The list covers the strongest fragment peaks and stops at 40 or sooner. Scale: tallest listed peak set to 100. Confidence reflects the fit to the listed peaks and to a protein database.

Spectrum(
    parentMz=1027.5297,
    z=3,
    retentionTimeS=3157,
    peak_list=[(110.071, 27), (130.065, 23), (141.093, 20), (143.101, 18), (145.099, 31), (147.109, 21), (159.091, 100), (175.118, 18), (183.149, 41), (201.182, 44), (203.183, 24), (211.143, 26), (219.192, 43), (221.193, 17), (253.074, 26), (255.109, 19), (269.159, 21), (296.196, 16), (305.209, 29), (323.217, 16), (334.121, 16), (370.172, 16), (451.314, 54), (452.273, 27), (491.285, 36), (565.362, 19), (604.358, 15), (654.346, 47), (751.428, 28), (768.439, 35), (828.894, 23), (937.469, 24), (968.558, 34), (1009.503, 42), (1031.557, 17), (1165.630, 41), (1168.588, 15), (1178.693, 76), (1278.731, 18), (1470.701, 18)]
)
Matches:
1. (+304.21)-FLADGSTGDSSQWM(+15.99)VPISISTEK(+304.21) | 90%
Mods: an iTRAQ 8-plex tag on the N-terminus, oxidation on M14 and an iTRAQ 8-plex tag on K23
Elemental formula: C121[13C]14H214N32[15N]2O45S
Precursor error: +1.3 ppm
Share of listed intensity explained: 34%
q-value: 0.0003
Organism: Penaeus vannamei
Stretches of unproven order: A3-D4, G5-D9, S10-Q12, W13-V15, P16-I17, S18-I19, S20-E22
Peaks accounted for: 159.091 = imm(W) | 451.314 = y1+ | 452.273 = b1+ | 565.362 = b2+ | 751.428 = b4+ | 768.439 = y4+ | 968.558 = y6+ | 1168.588 = b9+ | 1178.693 = y8+ | 1470.701 = b12+

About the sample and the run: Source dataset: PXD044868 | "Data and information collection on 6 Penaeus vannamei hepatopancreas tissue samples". Source species: Penaeus vannamei. The digest was prepared with trypsin. Spectra from Q Exactive HF.